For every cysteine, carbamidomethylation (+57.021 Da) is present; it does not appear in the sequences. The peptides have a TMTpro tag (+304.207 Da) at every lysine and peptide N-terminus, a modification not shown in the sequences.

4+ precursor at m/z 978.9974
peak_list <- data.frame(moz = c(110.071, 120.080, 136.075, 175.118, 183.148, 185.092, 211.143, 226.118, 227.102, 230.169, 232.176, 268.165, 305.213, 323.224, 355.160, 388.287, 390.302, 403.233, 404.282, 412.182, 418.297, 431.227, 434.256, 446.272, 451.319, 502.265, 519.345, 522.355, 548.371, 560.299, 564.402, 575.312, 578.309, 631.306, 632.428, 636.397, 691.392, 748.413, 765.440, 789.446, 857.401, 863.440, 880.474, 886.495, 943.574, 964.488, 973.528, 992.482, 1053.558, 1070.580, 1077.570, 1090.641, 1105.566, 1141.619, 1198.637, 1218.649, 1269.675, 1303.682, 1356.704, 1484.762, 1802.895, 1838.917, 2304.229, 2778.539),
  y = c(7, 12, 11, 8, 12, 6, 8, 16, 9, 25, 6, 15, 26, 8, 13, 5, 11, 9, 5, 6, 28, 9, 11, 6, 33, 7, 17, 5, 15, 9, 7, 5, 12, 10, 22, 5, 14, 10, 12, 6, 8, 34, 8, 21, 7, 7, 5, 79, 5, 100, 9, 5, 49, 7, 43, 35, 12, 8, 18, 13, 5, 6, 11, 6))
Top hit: EGSLGDELLPLGYAEPEPQEGASAGAPSPTLELASR, high
Chemical formula: C164[13C]7H271N41[15N]2O61; Theoretical neutral mass: 3911.9601 Da; Share of listed intensity explained: 70%; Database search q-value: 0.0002; Observed mass: 3911.960 Da
Assigned peaks:
  175.118 y1
  446.272 y4
  575.312 y5
  789.446 y7
  886.495 y8
  973.528 y9
  1070.580 y10
  1141.619 y11
  1198.637 y12
  1269.675 y13
  1356.704 y14
  1484.762 y16
  1838.917 y19
  434.256 b1
  578.309 b3
  691.392 b4
  748.413 b5
  863.440 b6
  992.482 b7
  1105.566 b8
  1218.649 b9
  1053.558 y10-17
  560.299 b3-18
  964.488 a7
  1077.570 a8
  183.148 int. LP-28
  185.092 int. PS
  211.143 int. LP
  226.118 int. PQ
  227.102 int. EP
  268.165 int. PLG
  355.160 int. EPQ
  412.182 int. PQEG
  431.227 int. PLGY
  502.265 int. PLGYA
  631.306 int. PLGYAE
  136.075 imm Y
  305.213 cleaved tag

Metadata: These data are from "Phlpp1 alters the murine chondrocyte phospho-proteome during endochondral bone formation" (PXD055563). Derived from Mus musculus. Sample conditions: material: chondrocytes; extract: total protein (unenriched); fraction: 02. Proteins were subjected to digestion with trypsin. MS instrument: Orbitrap Fusion Lumos.